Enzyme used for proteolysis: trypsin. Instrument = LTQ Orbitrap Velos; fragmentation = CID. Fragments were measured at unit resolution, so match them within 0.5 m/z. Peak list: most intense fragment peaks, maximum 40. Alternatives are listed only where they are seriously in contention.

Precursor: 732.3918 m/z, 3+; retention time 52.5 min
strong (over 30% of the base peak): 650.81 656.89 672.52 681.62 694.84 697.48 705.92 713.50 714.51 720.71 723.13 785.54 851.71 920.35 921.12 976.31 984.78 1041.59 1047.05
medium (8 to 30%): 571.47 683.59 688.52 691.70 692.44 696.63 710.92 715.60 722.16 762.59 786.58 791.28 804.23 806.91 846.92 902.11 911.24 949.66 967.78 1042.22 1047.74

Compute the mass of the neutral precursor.
It is 2194.154 Da, since (m/z − 1.00728) × 3 gives that value.

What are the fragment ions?
571.47 → y5
672.52 → y6 +T
785.54 → y7 +L
681.62 → y12^2
846.92 → y15^2 +TTE
984.78 → y17^2 +QM[+15.9949]
656.89 → y17^3
1041.59 → y18^2 +N
694.84 → y18^3
705.92 → b12^2
762.59 → b13^2 +L
920.35 → y16^2 or b16^2
786.58 → y7 13C

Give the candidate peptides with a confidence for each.
* INQM[+15.9949]TTEYKDGILTITIPK, 99%

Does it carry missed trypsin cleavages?
Missed cleavage count: 1; located after K9.

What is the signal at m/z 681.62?
The peak at m/z 681.62 belongs to y12^2, i.e. the last 12 residues (YKDGILTITIPK), charge 2+.

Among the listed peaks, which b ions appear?
b12 and b13.

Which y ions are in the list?
y5, y6, y7, y12, y15, y17 and y18.